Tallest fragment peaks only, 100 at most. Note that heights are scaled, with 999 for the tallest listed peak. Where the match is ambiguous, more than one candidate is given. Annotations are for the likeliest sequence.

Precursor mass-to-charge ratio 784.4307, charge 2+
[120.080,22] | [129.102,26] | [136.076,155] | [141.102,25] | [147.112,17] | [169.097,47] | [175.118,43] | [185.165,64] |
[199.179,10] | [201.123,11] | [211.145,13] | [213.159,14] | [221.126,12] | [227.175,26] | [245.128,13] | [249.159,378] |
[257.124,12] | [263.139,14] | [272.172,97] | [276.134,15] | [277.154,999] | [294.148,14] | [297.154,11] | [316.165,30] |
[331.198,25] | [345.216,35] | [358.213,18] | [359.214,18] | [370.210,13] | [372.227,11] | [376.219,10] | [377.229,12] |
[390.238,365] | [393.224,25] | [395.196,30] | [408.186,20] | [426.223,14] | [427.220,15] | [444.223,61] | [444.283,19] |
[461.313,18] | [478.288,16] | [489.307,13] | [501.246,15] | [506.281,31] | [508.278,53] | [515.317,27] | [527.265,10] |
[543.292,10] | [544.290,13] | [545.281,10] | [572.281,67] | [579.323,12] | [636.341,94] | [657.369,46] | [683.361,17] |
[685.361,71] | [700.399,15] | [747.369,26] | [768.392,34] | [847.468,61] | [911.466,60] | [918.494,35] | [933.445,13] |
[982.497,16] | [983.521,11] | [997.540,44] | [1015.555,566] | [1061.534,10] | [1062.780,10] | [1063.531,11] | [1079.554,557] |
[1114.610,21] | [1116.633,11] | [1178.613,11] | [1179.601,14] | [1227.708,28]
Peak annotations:
ion	m/z
y1+	147.112
y2+	294.148
y3+	395.196
y4+	508.278
y6+	636.341
y8+	911.466
y9+	982.497
y10+	1079.554
y11+	1178.613
b2+	277.154
b3+	390.238
b4+	489.307
y1-H2O+	129.102
y3-CH4SO+	331.198
y4-CH4SO+	444.283
y5-CH4SO+	515.317
y7-CH4SO+	700.399
y7-NH3+	747.369
y8-CH4SO+	847.468
y10-CH4SO+	1015.555
y10-H2O+	1061.534
y12-CH4SO+	1227.708
b3-H2O+	372.227
a2+	249.159
a4+	461.313
int. PA-CO	141.102
int. PA	169.097
int. LV-CO	185.165
int. LL-CO	199.179
int. LV	213.159
int. LL	227.175
int. QGA	257.124
int. FQ	276.134
int. PAF	316.165
int. QGAL	370.210
int. PAFQ	444.223
int. PAFQG	501.246
int. PAFQGA	572.281
Imm-F	120.080
Imm-Y	136.076
Call: YLLVPAFQGALTM[+15.9949]K (99%)
Mods: oxidation on M13
Error: -0.7 ppm
Explained intensity: 83%
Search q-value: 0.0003
Precursor neutral mass: 1566.847 Da
Residues whose order the peaks leave open: Y1-L2, F7-Q8, G9-A10

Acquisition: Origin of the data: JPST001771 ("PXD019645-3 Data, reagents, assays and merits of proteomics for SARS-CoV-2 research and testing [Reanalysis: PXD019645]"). Sample details: material: cells. Cleaved with trypsin. The mass spectrometer used for acquisition was Orbitrap Fusion Lumos.